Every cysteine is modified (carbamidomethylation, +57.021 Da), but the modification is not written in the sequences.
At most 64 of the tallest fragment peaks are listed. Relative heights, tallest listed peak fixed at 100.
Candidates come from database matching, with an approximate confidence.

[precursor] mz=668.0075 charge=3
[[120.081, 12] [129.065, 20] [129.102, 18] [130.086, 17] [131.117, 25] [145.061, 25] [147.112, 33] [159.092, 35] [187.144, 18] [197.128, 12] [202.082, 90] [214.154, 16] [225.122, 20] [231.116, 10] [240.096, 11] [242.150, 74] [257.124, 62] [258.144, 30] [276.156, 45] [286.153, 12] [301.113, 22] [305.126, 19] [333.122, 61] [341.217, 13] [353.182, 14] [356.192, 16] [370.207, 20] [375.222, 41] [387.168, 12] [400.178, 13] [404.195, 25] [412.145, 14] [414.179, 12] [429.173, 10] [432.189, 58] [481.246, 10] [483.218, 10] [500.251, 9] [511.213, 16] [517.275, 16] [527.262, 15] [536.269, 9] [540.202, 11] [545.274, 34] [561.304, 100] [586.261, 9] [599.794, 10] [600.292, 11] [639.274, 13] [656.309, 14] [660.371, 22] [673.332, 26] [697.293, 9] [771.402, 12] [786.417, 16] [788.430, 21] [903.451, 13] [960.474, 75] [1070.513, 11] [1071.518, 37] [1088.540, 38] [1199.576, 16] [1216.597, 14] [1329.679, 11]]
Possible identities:
#1 SGGMVLQLQQGDQVWVEK (prob. 0.99)
Modified residues: none
Elemental formula: C87H140N24O28S
Share of listed intensity explained: 80%
Bond coverage: 16 of 17
Source protein: Complement C1q subcomponent subunit A (C1QA, P02745)
Residues: 202-219
Neutral mass: 2001.001 Da
Peptide ends: one end was not made by the enzyme
Stretches of unproven order: S1-G2
Peak annotations: y1 147.112, y2 276.156, y3 375.222, y4 561.304, y5 660.371, y6 788.430, y7 903.451, y8 960.474, y9 1088.540, y10 1216.597, y11 1329.679, b2 145.061, b3 202.082, b4 333.122, b5 432.189, b6 545.274, b7 673.332, b8 786.417, y1-H2O 129.102, y1-NH3 130.086, y2-H2O 258.144, y6-NH3 771.402, y9-NH3 1071.518, y10-NH3 1199.576, y10-H2O²⁺ 599.794, y10-NH3²⁺ 600.292, b5-H2O 414.179, b6-H2O 527.262, b7-NH3 656.309, a4 305.126, a5 404.195, internal-LQ-CO 214.154, internal-MV 231.116, internal-LQ 242.150, internal-QQ 257.124, internal-VW 286.153, internal-QGD 301.113, internal-VLQ 341.217, internal-QLQ 370.207, internal-QQGD 429.173, immonium W 159.092

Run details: The material is from Homo sapiens. The sample was digested using trypsin. Instrument = LTQ Orbitrap Elite; fragmentation = HCD.